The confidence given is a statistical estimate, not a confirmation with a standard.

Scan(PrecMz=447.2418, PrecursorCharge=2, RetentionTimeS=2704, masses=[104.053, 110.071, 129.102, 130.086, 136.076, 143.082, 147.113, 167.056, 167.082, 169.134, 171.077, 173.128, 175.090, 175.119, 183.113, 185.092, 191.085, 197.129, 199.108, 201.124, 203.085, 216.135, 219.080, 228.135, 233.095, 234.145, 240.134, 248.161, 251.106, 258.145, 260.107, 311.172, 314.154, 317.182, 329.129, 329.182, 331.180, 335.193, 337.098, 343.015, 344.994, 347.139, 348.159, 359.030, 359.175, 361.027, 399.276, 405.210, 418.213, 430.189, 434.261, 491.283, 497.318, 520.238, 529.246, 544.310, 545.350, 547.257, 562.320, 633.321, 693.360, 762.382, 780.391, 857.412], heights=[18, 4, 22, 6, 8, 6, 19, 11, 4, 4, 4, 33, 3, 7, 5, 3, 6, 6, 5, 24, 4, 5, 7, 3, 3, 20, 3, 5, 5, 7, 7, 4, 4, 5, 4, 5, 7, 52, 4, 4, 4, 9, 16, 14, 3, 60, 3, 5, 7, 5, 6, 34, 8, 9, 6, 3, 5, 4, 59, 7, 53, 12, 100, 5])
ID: ISMAGVTSK 99%
PTMs: none
Molecular formula: C37H68N10O13S
Calculated mass: 892.4688 Da
Precursor mass error: +0.3 ppm
Bonds covered: 8 of 8
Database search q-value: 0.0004
Source protein: Aspartate aminotransferase (g.38566, A0A1B6EUV7)
Order not fixed by the main ion series: none
Marked peaks: 104.053 (imm M) | 129.102 (y1-H2O+) | 130.086 (y1-NH3+) | 147.113 (y1+) | 173.128 (a2+) | 175.090 (internal MA-CO) | 183.113 (b2-H2O+) | 191.085 (internal SM-CO) | 201.124 (b2+) | 203.085 (internal MA) | 216.135 (y2-H2O+) | 219.080 (internal SM) | 228.135 (internal AGV) | 234.145 (y2+) | 240.134 (internal GVT-H2O) | 258.145 (internal GVT) | 260.107 (internal MAG) | 314.154 (b3-H2O+) | 317.182 (y3-H2O+) | 329.182 (internal AGVT) | 335.193 (y3+) | 347.139 (internal SMAG) | 359.175 (internal MAGV) | 434.261 (y4+) | 491.283 (y5+) | 544.310 (y6-H2O+) | 562.320 (y6+) | 693.360 (y7+) | 762.382 (y8-H2O+) | 780.391 (y8+)

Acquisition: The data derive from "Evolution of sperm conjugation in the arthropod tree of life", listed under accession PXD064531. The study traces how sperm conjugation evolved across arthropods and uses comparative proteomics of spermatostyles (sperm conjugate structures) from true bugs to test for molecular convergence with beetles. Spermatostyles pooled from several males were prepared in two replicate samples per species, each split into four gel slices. Conditions of this sample: organism: Cuerna striata; material: spermatostyles (pooled from several males); extract: SDS-PAGE gel slice, in-gel tryptic digest; fraction: gel slice 4. The peptides result from digestion with trypsin. Run on Orbitrap Fusion Lumos.